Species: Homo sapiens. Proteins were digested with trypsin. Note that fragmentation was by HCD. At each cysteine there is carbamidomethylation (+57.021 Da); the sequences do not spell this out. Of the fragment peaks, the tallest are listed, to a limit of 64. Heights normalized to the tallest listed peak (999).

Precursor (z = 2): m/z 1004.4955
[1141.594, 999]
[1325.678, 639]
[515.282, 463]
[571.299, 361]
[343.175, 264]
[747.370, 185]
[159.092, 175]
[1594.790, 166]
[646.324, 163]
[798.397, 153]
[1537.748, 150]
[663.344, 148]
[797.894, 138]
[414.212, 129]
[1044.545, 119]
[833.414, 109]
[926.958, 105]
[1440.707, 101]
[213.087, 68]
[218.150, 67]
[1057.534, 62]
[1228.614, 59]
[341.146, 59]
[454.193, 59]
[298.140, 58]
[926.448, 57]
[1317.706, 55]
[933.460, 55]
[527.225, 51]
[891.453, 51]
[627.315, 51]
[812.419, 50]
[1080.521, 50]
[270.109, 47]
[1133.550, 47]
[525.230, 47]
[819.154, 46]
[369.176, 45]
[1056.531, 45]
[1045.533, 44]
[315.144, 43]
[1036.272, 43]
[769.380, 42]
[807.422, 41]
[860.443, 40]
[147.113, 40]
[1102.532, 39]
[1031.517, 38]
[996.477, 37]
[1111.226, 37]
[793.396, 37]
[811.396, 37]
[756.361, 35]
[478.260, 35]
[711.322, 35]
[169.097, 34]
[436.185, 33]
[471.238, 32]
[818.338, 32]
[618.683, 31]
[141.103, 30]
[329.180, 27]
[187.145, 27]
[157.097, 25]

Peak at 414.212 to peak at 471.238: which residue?
Observed difference: 57.026. Matching residue: glycine (G). Residue mass: 57.021.

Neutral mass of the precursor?
Computed: 2006.976 Da. Method: (m/z − 1.00728) × 2.

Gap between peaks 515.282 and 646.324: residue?
The match is methionine (M): gap 131.042, residue mass 131.040.

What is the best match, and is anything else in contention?
[Carbamyl]-LWAGPDPSPPSLTMPAEAK (confidence 99%)

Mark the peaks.
141.103 -> internal-PA-CO; 147.113 -> y1+; 157.097 -> b1+; 159.092 -> immonium W; 169.097 -> internal-PA; 213.087 -> internal-PD; 218.150 -> y2+; 270.109 -> internal-GPD; 298.140 -> internal-PAE; 315.144 -> internal-WAG; 329.180 -> y3-H2O+; 341.146 -> internal-AGPD; 343.175 -> b2+; 369.176 -> internal-SPPS; 414.212 -> b3+; 471.238 -> b4+; 515.282 -> y5+; 571.299 -> y11++; 627.315 -> internal-PPSLTM; 646.324 -> y6+; 663.344 -> y13++; 747.370 -> y7+; 769.380 -> y15++; 797.894 -> y16++; 798.397 -> y16++ M+1; 833.414 -> y17++; 860.443 -> y8+; 926.448 -> y18++; 1044.545 -> y10+; 1141.594 -> y11+; 1228.614 -> y12+; 1325.678 -> y13+; 1440.707 -> y14+; 1537.748 -> y15+; 1594.790 -> y16+

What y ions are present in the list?
y1, y2, y5, y6, y7, y8, y10, y11, y12, y13, y14, y15, y16, y17 and y18.